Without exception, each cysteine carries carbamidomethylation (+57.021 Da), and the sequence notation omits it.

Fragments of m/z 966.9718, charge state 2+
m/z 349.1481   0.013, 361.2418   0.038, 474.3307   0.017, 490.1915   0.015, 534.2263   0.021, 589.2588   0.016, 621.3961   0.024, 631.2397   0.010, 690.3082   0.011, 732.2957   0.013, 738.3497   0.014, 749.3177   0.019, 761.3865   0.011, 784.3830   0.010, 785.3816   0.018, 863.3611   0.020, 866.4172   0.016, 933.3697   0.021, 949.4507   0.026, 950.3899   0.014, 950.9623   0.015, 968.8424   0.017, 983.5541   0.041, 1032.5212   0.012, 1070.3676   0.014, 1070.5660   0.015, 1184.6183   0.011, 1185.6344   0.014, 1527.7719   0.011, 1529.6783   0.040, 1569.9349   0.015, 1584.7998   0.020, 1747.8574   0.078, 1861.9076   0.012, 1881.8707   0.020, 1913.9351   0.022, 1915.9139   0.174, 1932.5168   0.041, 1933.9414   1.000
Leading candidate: ANYGQNTNSSQFFITLK
Confidence in the match: almost certain
Not ruled out: nothing close
Elemental formula: C86H129N23O28
Monoisotopic mass: 1931.9377 Da
Protein: E3 SUMO-protein ligase RanBP2 (Ranbp2, Q9ERU9)
Residues: 2990-3006
Observed mass: 1931.929 Da
Annotation:
ion	m/z
b3	349.1481
y3	361.2418
y4	474.3307
b5	534.2263
y5	621.3961
b6-NH3	631.2397
b7-NH3	732.2957
b7	749.3177
y14-NH3^2+	784.3830
b8	863.3611
b9-NH3	933.3697
b9	950.3899
y8	983.5541
y10	1184.6183
y13	1527.7719
y14	1584.7998
y15	1747.8574
y16	1861.9076

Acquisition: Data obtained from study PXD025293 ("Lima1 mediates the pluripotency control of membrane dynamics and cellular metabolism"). The biological source of the sample is Mus musculus. Conditions of this sample: treatment: proximity-dependent biotinylation of Lima1 interactors; extract: anti-biotin antibody enrichment of biotinylated peptides. Digestion: trypsin. Source instrument: timsTOF Pro. Note that fragments of known charge are reported as if singly charged.